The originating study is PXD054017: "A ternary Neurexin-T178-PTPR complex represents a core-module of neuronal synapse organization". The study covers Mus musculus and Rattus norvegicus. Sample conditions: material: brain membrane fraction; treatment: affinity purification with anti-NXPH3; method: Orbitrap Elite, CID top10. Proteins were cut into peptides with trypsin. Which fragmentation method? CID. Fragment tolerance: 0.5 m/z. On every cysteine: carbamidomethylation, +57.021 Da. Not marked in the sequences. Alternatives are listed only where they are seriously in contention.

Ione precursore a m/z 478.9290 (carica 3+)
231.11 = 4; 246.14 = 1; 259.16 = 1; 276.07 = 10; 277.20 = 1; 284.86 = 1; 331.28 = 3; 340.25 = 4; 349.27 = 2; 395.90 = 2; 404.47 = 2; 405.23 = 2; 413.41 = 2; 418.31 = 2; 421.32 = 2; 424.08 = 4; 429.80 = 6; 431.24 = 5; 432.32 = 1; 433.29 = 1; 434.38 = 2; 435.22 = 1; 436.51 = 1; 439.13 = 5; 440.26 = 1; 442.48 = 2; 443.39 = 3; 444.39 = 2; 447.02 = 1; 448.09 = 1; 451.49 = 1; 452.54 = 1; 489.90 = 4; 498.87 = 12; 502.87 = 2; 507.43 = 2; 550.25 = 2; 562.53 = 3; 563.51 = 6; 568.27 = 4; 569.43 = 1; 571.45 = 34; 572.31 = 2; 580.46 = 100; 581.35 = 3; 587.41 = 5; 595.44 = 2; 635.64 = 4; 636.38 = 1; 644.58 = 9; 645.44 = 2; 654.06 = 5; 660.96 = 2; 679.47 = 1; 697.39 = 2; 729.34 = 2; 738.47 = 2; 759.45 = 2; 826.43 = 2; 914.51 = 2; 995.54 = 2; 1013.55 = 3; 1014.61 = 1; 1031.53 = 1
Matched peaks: y4+ = 431.24 | y5+ = 568.27 | y6+ = 697.39 | y7+ = 826.43 | y9++ = 498.87 | y10++ = 580.46 | y11++ = 644.58 | b2+ = 276.07 | b3+ = 439.13 | b6+ = 738.47 | y6-H2O++ = 340.25 | y10-H2O++ = 571.45 | y4+ isotope = 432.32 | b3+ isotope = 440.26 | y5+ isotope = 569.43
Ranking:
1) FKYGIEEHGKVK 99%
Modified residues: none; Calculated monoisotopic mass: 1433.7667 Da; Mass error: -1.1 ppm; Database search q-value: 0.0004; Order not fixed by the main ion series: G4-I5, G9-K12